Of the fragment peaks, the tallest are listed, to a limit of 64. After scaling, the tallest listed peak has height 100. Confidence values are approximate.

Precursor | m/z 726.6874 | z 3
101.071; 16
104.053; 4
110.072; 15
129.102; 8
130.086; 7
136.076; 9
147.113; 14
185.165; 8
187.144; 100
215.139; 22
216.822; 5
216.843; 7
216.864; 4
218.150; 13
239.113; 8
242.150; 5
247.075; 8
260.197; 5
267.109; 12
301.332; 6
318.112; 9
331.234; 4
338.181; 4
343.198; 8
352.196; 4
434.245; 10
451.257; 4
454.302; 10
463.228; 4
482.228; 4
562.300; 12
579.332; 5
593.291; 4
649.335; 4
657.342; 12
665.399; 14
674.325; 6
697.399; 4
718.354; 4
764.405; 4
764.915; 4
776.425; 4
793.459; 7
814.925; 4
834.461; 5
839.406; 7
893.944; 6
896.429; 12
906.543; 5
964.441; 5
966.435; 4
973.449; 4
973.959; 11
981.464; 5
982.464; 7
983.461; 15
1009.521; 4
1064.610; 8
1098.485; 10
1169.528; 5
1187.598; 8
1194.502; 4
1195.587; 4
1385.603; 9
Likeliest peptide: TLQITHVSEADSGNYQCIAK - confident
Chemical formula: C92H148N26O33S | Cleavages seen: 13 of 19 | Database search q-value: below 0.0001 | Organism: Mus musculus | Neutral mass: 2177.040 Da | Residues the ladder does not order: T1-L2, I4-V7, S8-E9, N14-Y15
Interpreted peaks: 147.11 = y1; 218.15 = y2; 331.23 = y3; 434.25 = y4; 562.30 = y5; 839.41 = y7; 896.43 = y8; 983.46 = y9; 1098.49 = y10; 1169.53 = y11; 1385.60 = y13; 982.46 = y18++; 215.14 = b2; 343.20 = b3; 793.46 = b7; 1009.52 = b9; 1195.59 = b11; 129.10 = y1-H2O; 130.09 = y1-NH3; 966.44 = y9-NH3; 973.45 = y18-H2O++; 973.96 = y18-NH3++; 776.43 = b7-NH3; 718.35 = b14-H2O++; 187.14 = a2; 239.11 = internal TH; 242.15 = internal LQ; 338.18 = internal THV; 352.20 = internal ITH; 101.07 = immonium Q; 110.07 = immonium H; 136.08 = immonium Y
Another precursor seems to contribute: MDAAGTLQPNPPLK (2+, m/z 726.88): 247.08 = b2; 260.20 = y2; 318.11 = b3; 454.30 = y4; 665.40 = y6; 906.54 = y8; 1064.61 = y10

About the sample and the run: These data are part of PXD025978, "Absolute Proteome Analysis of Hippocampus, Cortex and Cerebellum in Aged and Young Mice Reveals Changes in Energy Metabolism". The sample was prepared from Mus musculus. Experimental condition: strain: C57BL/10J; extract: SDS lysate, MED FASP LysC and trypsin digest. Protease used: trypsin. Setup: Q Exactive HF, HCD.